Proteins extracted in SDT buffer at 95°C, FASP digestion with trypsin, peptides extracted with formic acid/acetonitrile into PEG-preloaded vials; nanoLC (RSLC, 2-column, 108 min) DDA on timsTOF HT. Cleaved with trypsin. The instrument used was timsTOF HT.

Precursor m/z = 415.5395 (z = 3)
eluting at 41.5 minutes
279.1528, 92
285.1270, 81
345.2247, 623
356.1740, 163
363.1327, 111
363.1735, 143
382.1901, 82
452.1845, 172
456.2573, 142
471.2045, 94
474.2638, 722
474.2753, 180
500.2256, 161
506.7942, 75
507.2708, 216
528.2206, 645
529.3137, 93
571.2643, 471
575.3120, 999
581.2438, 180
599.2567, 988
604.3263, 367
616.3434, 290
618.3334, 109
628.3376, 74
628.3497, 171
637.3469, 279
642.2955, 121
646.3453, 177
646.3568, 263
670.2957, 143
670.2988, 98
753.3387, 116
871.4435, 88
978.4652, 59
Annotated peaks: 279.1528: y5-H2O^2+; 345.2247: y3; 356.1740: b3; 456.2573: y4-H2O; 471.2045: b4; 474.2638: y4; 500.2256: a5; 528.2206: b5; 571.2643: a6; 575.3120: y5; 581.2438: b6-H2O; 599.2567: b6; 628.3376: y6-H2O; 642.2955: a7; 646.3568: y6; 670.2957: b7; 753.3387: b8-H2O; 871.4435: y9-H2O
Proposed peptides:
1) HFADGAATELGR: very high, 99%
Chemical formula: C53H81N17O18 | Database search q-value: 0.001 | Order not shown by the fragments: H1-A3, L10-R12